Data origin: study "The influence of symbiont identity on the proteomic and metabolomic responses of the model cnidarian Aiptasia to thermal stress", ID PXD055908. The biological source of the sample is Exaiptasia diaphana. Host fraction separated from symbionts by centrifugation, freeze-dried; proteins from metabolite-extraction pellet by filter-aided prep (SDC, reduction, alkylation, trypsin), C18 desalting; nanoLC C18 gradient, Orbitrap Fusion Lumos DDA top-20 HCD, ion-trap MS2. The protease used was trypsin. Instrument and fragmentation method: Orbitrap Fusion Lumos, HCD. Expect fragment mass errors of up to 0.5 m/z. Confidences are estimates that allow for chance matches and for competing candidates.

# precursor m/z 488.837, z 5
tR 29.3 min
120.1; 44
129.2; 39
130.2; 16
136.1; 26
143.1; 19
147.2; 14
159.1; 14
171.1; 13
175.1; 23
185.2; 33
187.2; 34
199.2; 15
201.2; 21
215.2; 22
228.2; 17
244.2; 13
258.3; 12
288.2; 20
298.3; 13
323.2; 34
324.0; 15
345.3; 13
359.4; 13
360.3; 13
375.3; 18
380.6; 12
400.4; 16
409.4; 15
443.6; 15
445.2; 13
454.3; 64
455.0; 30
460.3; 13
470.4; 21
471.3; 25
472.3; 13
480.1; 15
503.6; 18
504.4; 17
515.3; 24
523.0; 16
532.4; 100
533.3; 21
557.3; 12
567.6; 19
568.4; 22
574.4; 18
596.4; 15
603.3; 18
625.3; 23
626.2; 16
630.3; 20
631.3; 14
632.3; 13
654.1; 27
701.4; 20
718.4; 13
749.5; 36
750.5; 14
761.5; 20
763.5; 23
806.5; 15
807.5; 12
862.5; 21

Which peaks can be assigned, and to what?
175.1 = y1 | 445.2 = y3 | 532.4 = y4 | 323.2 = y5^2 | 625.3 = y11^2 | 171.1 = b2 | 409.4 = b8^2 | 596.4 = b12^2 | 654.1 = b13^2 | 143.1 = a2 | 120.1 = F immonium | 533.3 = y4 M+1

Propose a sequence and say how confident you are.
GIHGEHSVSTGEDAGVFDISNRR (99%)

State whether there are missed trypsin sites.
1: after R22.

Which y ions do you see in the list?
y1, y3, y4, y5 and y11.